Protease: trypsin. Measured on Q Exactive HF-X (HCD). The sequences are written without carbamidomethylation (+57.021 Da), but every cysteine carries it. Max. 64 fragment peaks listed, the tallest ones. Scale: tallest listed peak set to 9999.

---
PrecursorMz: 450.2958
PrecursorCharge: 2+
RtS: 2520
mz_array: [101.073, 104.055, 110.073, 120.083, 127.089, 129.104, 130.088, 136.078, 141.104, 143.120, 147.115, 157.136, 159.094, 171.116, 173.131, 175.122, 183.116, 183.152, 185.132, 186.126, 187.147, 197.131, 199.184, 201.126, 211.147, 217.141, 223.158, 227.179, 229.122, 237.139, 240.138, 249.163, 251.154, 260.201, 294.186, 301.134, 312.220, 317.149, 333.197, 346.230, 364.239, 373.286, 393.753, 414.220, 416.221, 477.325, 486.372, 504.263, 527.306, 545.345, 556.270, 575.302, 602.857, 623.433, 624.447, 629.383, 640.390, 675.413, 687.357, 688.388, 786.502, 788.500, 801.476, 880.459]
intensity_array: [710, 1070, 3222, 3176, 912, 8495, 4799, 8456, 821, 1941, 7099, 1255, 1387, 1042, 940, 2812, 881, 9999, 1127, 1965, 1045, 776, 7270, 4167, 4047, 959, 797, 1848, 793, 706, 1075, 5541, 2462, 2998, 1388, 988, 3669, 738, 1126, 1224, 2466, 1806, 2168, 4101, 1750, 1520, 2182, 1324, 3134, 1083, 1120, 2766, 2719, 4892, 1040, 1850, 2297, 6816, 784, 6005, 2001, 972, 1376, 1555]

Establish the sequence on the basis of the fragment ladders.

The neutral mass of the precursor (m/z 450.2958, 2+) is 898.577 Da.

Reading the y ions from the C-terminus, with water plus a proton (19.018) as the start:
y1 147.115: +128.097 = K
y2 260.201: +113.086 = L/I
y3 373.286: +113.085 = L/I
y4 486.372: +113.086 = L/I
y5 623.433: +137.061 = H
y6 786.502: +163.069 = Y
Between the last y ion and the whole peptide (MH+): 113.08 = L/I

Reading from the N-terminal end, the b series starts at a proton (1.007):
b(n) 414.220: +413.213 = a gap, left open
b(n) 527.306: +113.086 = L/I
b(n) 640.390: +113.084 = L/I
From: last b ion; to: whole peptide (MH+ - H2O); difference: 241.18 = a mass that would fit K + L/I

Matched to LYHLILK, 898.564 Da calc. Caveat: nothing in these steps tells L from I.

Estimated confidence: 99%
Ions assigned:
- y1-H2O, 129.104
- immonium Y, 136.078
- y1, 147.115
- a2, 249.163
- y5, 623.433
- y1-NH3, 130.088
- b3, 414.220
- y5++, 312.220
- immonium H, 110.073
- b4, 527.306
- y2, 260.201
- int(HLI), 364.239
- b5, 640.390
- y4, 486.372
- y6++, 393.753
- y6, 786.502
- y3, 373.286
- int(HLIL), 477.325